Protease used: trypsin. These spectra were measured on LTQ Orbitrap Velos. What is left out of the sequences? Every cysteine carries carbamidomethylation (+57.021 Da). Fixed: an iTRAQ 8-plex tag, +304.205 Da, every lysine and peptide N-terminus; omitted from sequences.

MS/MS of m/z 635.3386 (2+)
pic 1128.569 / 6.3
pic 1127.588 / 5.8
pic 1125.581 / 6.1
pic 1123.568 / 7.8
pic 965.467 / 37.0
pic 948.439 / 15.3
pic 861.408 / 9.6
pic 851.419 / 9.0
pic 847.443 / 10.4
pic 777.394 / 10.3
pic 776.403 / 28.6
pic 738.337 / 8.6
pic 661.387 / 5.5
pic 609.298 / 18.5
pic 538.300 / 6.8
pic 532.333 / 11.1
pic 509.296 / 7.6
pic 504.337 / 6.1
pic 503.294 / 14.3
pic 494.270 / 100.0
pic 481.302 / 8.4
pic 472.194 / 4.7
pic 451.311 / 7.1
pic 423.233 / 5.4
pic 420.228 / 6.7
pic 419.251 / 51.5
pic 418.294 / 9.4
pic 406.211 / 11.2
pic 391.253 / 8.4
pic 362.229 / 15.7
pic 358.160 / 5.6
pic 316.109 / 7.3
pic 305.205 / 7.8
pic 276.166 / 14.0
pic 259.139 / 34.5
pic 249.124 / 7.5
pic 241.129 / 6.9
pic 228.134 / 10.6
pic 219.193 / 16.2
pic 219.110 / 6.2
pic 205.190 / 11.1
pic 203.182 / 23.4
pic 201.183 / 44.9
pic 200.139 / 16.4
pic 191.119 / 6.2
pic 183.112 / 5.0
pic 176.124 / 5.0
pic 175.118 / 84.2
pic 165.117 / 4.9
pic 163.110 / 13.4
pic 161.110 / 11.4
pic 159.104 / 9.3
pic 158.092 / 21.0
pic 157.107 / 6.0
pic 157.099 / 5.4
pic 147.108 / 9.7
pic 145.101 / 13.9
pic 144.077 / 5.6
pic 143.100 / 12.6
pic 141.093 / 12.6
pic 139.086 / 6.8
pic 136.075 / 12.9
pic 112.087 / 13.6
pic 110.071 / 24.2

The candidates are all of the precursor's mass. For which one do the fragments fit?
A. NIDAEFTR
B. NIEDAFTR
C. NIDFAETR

B - NIEDAFTR. Count the b and y ions that match: 8 for A, 12 for B and 6 for C.

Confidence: almost certain, 99%
Peak identities: y1 = 175.12 | y2 = 276.17 | y3 = 423.23 | y4 = 494.27 | y5 = 609.30 | y6 = 738.34 | y7 = 851.42 | b1 = 419.25 | b2 = 532.33 | b3 = 661.39 | b4 = 776.40 | b5 = 847.44 | y1-H2O = 157.11 | y1-NH3 = 158.09 | y2-NH3 = 259.14 | y3-NH3 = 406.21 | a1 = 391.25 | a2 = 504.34 | int AF-CO = 191.12 | int AF = 219.11 | int FT = 249.12 | int IED = 358.16 | Imm-R-NH3 = 112.09